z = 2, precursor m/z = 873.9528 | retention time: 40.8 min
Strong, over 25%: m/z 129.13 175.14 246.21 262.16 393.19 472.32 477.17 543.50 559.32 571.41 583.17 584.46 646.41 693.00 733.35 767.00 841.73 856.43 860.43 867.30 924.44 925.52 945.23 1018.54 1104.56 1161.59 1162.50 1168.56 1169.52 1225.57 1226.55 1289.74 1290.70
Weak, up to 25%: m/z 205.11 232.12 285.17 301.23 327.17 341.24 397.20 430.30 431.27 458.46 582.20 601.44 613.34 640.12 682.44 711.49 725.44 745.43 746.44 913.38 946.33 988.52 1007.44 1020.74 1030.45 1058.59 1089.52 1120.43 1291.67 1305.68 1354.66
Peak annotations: 175.14 [y(1)] | 327.17 [b(4)-H2O] | 430.30 [a(5)] | 458.46 [b(5)] | 559.32 [y(5)] | 601.44 [a(8)] | 646.41 [y(6)] | 725.44 [b(9)-H2O] | 745.43 [y(7)] | 913.38 [b(11)-H2O] | 1289.74 [y(14)] | 1290.70 [y(14) isotope] | 1354.66 [b(16)-H2O]
Best candidate: SAVSIGGGNTSAVSPSSIR
Probability: 0.90
Modifications: none
Precursor mass error: +0.1 ppm
Explained intensity: 18%
Protein match: Zinc finger MYM-type protein 6 (ZMYM6, O95789)

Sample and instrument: Material from Homo sapiens was analysed. Conditions of this sample: strain: HEK293T; material: cells; extract: GFP-Trap immunoprecipitate, on-bead tryptic digest. Protease for the digest: trypsin. Instrument = Orbitrap Fusion; fragmentation = HCD. Fragment tolerance: 0.5 m/z.